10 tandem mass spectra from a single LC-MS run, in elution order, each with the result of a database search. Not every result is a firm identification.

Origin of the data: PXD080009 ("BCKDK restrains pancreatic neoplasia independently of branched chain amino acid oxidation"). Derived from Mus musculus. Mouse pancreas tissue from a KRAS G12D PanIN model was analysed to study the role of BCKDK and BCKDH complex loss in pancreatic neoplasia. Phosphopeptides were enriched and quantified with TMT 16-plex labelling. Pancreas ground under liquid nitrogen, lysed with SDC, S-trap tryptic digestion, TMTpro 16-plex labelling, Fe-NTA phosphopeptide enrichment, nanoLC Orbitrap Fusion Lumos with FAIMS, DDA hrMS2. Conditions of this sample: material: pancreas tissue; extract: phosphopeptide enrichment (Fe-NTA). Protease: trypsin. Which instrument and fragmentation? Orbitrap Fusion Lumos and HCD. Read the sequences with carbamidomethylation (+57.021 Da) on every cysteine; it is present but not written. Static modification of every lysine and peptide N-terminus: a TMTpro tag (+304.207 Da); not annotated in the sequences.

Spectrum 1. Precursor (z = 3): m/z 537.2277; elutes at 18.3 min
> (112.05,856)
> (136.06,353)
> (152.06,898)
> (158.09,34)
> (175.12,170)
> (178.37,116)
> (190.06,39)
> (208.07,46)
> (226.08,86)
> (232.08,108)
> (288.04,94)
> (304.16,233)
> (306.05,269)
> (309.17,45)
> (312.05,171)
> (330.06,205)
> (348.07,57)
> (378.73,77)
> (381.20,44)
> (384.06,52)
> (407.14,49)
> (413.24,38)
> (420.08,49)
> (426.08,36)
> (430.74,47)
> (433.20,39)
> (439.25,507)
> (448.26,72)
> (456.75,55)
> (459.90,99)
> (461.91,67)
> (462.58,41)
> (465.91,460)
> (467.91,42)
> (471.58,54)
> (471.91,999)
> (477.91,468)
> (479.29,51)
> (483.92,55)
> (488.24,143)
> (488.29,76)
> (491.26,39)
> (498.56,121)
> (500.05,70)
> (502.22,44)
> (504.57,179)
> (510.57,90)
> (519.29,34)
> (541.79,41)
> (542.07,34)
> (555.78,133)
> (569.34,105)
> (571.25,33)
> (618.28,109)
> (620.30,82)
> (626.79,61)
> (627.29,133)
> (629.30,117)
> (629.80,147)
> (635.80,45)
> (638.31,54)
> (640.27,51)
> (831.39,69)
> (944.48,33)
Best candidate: AHSRS[Phospho]SS[Phospho]EER
P(correct): 60%
Close rivals: AHSRSS[Phospho]S[Phospho]EER [15%]; AHS[Phospho]RSSS[Phospho]EER [10%]
Source protein: Nuclear speckle splicing regulatory protein 1 (Nsrp1, Q5NCR9); Protein's organism: Mus musculus
Fragment assignments (top candidate): {"y1-NH3": 158.09, "y1": 175.12, "y2": 304.16, "b4^2": 378.73, "b5-H3PO4^2": 413.24, "y3": 433.20, "b6-H3PO4^2": 456.75, "y4-H3PO4": 502.22, "parent-H3PO4^3": 504.57}

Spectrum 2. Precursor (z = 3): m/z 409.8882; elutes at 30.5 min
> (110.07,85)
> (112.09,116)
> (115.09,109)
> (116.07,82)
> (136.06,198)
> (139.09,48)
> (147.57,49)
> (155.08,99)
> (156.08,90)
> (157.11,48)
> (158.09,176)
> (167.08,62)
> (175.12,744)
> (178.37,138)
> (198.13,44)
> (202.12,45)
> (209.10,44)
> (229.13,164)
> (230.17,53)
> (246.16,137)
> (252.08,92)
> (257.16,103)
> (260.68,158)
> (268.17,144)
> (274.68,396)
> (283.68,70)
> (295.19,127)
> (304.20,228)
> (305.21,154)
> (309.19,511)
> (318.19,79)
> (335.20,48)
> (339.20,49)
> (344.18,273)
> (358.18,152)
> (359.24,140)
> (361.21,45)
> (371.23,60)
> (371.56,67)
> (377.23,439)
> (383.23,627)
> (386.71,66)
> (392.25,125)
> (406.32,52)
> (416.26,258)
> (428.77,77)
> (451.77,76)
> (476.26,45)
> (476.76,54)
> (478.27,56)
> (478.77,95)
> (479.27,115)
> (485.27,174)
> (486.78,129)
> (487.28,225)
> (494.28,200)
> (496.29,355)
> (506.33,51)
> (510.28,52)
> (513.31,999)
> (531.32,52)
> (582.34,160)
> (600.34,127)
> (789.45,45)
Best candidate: SRS[Phospho]PGLAR
P(correct): 99%
Close rivals: n/a
Mods: phosphorylation on S3; Source protein: Phosphatidylinositol 4,5-bisphosphate 5-phosphatase A (Inpp5j, P59644); Protein's organism: Mus musculus
Fragment assignments: {"R-NH3 immonium": 112.09, "int PG": 155.08, "y1-H2O": 157.11, "y1-NH3": 158.09, "y1": 175.12, "y2-NH3": 229.13, "y2": 246.16, "y5^2": 257.16, "int PGL": 268.17, "b2^2": 274.68, "cleaved tag": 305.21, "b3-H3PO4^2": 309.19, "int PGLA": 339.20, "b3^2": 358.18, "y3": 359.24, "parent-H3PO4^3": 377.23, "b1": 392.25, "y4": 416.26, "y5-NH3": 496.29, "y5": 513.31, "b2-NH3": 531.32, "y6-H3PO4": 582.34}

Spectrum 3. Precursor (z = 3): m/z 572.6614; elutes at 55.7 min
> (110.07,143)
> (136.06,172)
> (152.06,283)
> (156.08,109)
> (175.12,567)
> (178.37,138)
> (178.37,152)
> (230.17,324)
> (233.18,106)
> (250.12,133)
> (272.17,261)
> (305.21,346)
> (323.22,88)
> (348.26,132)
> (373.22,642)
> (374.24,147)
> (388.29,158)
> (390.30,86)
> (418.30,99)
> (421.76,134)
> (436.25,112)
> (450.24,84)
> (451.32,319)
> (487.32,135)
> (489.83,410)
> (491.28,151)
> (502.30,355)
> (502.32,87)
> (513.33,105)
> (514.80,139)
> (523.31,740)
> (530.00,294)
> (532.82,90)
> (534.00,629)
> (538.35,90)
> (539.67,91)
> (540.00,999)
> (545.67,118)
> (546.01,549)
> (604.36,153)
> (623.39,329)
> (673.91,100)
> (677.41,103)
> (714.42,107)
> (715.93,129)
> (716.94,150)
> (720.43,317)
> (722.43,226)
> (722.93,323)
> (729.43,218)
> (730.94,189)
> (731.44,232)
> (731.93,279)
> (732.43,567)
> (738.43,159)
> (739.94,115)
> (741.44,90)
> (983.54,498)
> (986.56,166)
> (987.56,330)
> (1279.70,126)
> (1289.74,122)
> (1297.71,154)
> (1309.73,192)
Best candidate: LKQPST[Phospho]PTR
P(correct): 75%
Close rivals: LKQPS[Phospho]TPTR [25%]
Source protein: Dual specificity mitogen-activated protein kinase kinase 2 (Map2k2, Q63932); Protein's organism: Mus musculus
Fragment assignments (top candidate): {"y1": 175.12, "cleaved tag": 305.21, "y3": 373.22, "a1": 390.30, "b1": 418.30, "b3^2": 489.83, "parent-H3PO4^3": 540.00, "b6-H3PO4^2": 623.39}

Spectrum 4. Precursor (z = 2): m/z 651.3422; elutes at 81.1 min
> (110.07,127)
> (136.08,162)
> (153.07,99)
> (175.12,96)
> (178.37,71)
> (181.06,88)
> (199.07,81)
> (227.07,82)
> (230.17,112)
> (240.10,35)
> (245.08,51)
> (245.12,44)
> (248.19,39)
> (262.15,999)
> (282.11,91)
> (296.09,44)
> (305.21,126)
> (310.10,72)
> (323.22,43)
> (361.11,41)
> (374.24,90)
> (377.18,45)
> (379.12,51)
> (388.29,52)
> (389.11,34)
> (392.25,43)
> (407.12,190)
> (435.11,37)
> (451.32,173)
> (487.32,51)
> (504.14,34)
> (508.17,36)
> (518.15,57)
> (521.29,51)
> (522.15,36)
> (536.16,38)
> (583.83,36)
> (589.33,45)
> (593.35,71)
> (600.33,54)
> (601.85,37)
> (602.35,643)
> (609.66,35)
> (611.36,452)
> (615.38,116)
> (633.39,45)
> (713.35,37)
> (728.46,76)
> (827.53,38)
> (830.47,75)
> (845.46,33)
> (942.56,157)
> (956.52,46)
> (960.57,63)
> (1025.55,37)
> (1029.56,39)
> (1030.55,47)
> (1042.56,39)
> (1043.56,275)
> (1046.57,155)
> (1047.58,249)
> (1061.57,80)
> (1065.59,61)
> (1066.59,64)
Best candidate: S[Phospho]LQLVDSR
P(correct): 99%
Close rivals: n/a
Mods: phosphorylation on S1; Source protein: Dedicator of cytokinesis protein 5 (Dock5, B2RY04); Protein's organism: Mus musculus
Fragment assignments: {"y1": 175.12, "y2-NH3": 245.12, "y2": 262.15, "cleaved tag": 305.21, "y3": 377.18, "b2-H3PO4": 487.32, "y5": 589.33, "parent-H3PO4^2": 602.35, "b3-H3PO4": 615.38, "b3": 713.35, "b4-H3PO4": 728.46, "b5-H3PO4": 827.53, "y7": 830.47, "b6-H3PO4": 942.56}

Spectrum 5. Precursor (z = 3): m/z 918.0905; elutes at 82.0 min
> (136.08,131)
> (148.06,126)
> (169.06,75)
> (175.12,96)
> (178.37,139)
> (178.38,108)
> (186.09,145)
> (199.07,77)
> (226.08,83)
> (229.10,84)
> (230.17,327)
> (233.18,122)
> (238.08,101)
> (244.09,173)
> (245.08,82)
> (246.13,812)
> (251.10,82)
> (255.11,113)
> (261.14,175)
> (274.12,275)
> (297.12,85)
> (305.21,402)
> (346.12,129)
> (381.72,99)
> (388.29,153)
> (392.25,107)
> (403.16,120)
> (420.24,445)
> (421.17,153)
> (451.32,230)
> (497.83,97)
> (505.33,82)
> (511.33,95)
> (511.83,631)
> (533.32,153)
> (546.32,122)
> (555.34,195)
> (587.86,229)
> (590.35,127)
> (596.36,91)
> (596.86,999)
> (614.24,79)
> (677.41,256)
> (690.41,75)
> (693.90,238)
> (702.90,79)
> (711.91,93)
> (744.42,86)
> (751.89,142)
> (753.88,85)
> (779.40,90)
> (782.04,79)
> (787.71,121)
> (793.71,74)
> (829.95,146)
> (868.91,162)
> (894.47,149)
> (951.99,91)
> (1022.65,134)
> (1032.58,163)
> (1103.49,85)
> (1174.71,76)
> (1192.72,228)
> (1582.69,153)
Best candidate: DLGKST[Phospho]PDTGNENEGQCLE
P(correct): 98%
Close rivals: n/a
Mods: phosphorylation on T6; Source protein: Tumor necrosis factor receptor superfamily member 6 (Fas, P25446); Protein's organism: Mus musculus
Fragment assignments: {"y1": 148.06, "y2": 261.14, "cleaved tag": 305.21, "int GQC": 346.12, "a1": 392.25, "y3-H2O": 403.16, "b1": 420.24, "y3": 421.17, "a2": 505.33, "b4^2": 511.83, "b2": 533.32, "b5^2": 555.34, "b3": 590.35, "b6-H3PO4^2": 596.86, "int PDTGNE": 614.24, "b8-H3PO4^2": 702.90, "b8^2": 751.89, "b4": 1022.65, "b6-H3PO4": 1192.72}

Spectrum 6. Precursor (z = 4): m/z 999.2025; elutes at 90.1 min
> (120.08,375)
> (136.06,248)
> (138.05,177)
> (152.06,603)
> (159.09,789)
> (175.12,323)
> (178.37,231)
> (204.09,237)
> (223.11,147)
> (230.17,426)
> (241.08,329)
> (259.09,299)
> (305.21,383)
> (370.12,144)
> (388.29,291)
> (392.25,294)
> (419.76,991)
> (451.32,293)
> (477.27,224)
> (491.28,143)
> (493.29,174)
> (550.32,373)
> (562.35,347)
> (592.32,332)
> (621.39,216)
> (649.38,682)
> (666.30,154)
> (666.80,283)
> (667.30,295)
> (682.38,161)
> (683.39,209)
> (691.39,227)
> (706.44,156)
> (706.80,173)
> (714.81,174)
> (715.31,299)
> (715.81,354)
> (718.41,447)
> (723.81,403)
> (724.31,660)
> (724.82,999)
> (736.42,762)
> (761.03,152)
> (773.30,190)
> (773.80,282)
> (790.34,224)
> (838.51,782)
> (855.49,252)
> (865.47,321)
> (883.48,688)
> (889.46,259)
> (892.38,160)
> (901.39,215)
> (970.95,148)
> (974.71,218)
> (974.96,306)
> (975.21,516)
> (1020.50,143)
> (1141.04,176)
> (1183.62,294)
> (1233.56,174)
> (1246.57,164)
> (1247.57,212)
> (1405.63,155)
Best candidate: STGVSFWTQDSDENEQERQS[Phospho]DTEDGSSKR
P(correct): 55%
Close rivals: STGVSFWTQDS[Phospho]DENEQERQSDTEDGSSKR [15%]; STGVSFWT[Phospho]QDSDENEQERQSDTEDGSSKR [15%]
Source protein: Protein phosphatase 1 regulatory subunit 12A (Ppp1r12a, Q9DBR7); Protein's organism: Mus musculus
Fragment assignments (top candidate): {"F immonium": 120.08, "W immonium": 159.09, "y1": 175.12, "cleaved tag": 305.21, "b1": 392.25, "y5^2": 419.76, "y6^2": 477.27, "b2": 493.29, "b3": 550.32, "y8^2": 592.32, "a4": 621.39, "b4": 649.38, "b5-H2O": 718.41, "y10-NH3^2": 724.82, "b5": 736.42, "y5": 838.51, "a6": 855.49, "b6-H2O": 865.47, "b6": 883.48, "parent-H3PO4^4": 974.71, "parent-H3PO4^4 iso1": 974.96, "parent-H3PO4^4 iso2": 975.21, "y17-H3PO4^2": 1141.04, "y8": 1183.62}

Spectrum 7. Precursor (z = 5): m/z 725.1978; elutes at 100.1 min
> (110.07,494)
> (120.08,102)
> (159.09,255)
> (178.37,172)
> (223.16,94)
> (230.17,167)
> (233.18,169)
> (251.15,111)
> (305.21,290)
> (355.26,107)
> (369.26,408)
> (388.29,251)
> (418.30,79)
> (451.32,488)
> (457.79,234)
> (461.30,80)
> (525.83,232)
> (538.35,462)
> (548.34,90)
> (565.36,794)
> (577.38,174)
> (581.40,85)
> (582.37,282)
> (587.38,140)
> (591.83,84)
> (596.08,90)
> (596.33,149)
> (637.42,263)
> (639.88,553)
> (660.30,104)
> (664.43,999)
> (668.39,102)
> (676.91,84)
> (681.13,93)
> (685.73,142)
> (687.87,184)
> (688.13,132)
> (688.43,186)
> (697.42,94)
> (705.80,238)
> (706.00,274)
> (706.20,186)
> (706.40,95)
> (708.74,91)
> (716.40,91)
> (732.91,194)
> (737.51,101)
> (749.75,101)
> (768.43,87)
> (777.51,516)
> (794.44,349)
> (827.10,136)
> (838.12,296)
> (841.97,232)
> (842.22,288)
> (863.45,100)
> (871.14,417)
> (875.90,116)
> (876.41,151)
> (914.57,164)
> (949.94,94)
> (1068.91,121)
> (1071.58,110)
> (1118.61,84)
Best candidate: KPSELNGEASKS[Phospho]QEMVHLVNK
P(correct): 45%
Close rivals: KPSELNGEAS[Phospho]KSQEMVHLVNK [45%]
Source protein: CD44 antigen (Cd44, P15379); Protein's organism: Mus musculus
Fragment assignments (top candidate): {"H immonium": 110.07, "cleaved tag": 305.21, "b1^2": 369.26, "y1": 451.32, "y5^2": 457.79, "b3^2": 461.30, "b4^2": 525.83, "y2-NH3": 548.34, "y2": 565.36, "b5^2": 582.37, "y3": 664.43, "b1": 737.51, "y4": 777.51, "y5": 914.57}

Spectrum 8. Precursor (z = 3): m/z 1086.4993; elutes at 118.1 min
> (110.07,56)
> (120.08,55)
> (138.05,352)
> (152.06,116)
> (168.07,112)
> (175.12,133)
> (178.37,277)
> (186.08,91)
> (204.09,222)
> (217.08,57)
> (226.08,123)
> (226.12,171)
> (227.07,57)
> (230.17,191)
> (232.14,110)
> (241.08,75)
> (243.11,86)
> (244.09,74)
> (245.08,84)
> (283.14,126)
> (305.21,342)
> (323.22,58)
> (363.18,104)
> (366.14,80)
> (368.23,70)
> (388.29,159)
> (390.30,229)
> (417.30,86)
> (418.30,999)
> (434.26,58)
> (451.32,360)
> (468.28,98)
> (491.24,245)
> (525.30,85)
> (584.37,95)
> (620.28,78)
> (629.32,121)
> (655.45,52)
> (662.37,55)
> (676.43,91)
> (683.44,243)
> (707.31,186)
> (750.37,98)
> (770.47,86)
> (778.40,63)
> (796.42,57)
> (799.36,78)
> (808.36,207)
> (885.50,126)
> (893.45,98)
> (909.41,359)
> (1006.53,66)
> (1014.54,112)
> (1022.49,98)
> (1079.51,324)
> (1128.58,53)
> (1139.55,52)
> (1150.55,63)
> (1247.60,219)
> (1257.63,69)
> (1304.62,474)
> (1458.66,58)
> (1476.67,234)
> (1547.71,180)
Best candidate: LPS[Phospho]VSDENENQLAGDGPAGLTTSEGAMGR
P(correct): 70%
Close rivals: LPSVS[Phospho]DENENQLAGDGPAGLTTSEGAMGR [25%]
Source protein: Consortin (Cnst, Q8CBC4); Protein's organism: Mus musculus
Fragment assignments (top candidate): {"y1": 175.12, "int SE": 217.08, "int EN-H2O": 226.08, "int GPA": 226.12, "int DE-H2O": 227.07, "y2": 232.14, "int NQ": 243.11, "int EN": 244.09, "int DE": 245.08, "int GPAG": 283.14, "cleaved tag": 305.21, "y3": 363.18, "a1": 390.30, "b1": 418.30, "y5": 491.24, "b3-H3PO4": 584.37, "y6": 620.28, "b4-H3PO4": 683.44, "y7": 707.31, "b5-H3PO4": 770.47, "y8": 808.36, "b6-H3PO4": 885.50, "y9": 909.41, "b7-H3PO4": 1014.54, "y10": 1022.49, "y11": 1079.51, "b8-H3PO4": 1128.58, "y12": 1150.55, "y13": 1247.60, "b9-H3PO4": 1257.63, "y14": 1304.62, "y16-H2O": 1458.66, "y16": 1476.67, "y17": 1547.71}

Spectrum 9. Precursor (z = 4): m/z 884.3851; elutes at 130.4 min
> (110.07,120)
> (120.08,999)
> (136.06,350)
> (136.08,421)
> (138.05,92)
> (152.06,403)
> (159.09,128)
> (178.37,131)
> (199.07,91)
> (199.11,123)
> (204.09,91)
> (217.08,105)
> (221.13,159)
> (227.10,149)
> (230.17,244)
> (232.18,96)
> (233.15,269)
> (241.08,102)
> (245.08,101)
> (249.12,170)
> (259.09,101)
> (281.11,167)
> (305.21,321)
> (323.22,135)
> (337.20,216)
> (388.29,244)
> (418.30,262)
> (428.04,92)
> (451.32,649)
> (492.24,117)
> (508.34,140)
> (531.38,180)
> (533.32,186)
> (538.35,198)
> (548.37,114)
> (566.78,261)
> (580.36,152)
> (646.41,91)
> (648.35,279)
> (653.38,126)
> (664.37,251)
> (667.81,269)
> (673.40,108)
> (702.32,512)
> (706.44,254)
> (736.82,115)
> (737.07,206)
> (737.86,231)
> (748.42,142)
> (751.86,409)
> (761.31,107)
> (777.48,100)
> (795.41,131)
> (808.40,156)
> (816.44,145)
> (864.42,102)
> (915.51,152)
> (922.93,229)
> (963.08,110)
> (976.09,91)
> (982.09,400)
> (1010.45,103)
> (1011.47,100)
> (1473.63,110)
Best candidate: RPDNTEDSDS[Phospho]VLNDMSHGRDDEDGIFTL
P(correct): 85%
Close rivals: n/a
Mods: phosphorylation on S10; Source protein: T-cell immunoglobulin and mucin domain-containing protein 4 (Timd4, Q6U7R4); Protein's organism: Mus musculus
Fragment assignments: {"H immonium": 110.07, "F immonium": 120.08, "y2": 233.15, "cleaved tag": 305.21, "b3^2": 337.20, "b7^2": 566.78, "b9^2": 667.81, "b3": 673.40, "b10-H3PO4^2": 702.32, "b11-H3PO4^2": 751.86, "b12-H3PO4^2": 808.40, "b14-H3PO4^2": 922.93}

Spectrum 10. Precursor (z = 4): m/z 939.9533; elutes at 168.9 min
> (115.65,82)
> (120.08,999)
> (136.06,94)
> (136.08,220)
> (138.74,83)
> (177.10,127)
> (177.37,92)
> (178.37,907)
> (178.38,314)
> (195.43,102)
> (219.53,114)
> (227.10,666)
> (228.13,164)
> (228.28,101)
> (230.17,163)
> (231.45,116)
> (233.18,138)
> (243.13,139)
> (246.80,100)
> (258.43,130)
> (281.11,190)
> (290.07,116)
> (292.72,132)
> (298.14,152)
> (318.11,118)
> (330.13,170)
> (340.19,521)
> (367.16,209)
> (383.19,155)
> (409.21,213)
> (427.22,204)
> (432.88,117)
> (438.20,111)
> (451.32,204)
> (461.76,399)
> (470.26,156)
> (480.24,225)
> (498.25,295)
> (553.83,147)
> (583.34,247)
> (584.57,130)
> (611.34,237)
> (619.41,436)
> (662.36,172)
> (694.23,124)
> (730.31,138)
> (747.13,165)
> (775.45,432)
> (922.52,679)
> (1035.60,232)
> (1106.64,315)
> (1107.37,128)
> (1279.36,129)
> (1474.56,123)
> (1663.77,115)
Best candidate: ELDLFLAY[Phospho]YVQEQDSGQSGSPSHSDPAK
P(correct): 20%
Close rivals: ELDLFLAYYVQEQDSGQSGS[Phospho]PSHSDPAK [20%]; ELDLFLAYY[Phospho]VQEQDSGQSGSPSHSDPAK [15%]; ELDLFLAYYVQEQDSGQSGSPS[Phospho]HSDPAK [10%]
Fragment assignments (top candidate): {"F immonium": 120.08, "Y immonium": 136.08, "y1": 451.32, "y3": 619.41, "b3": 662.36, "b4": 775.45, "b5": 922.52, "b6": 1035.60, "b7": 1106.64}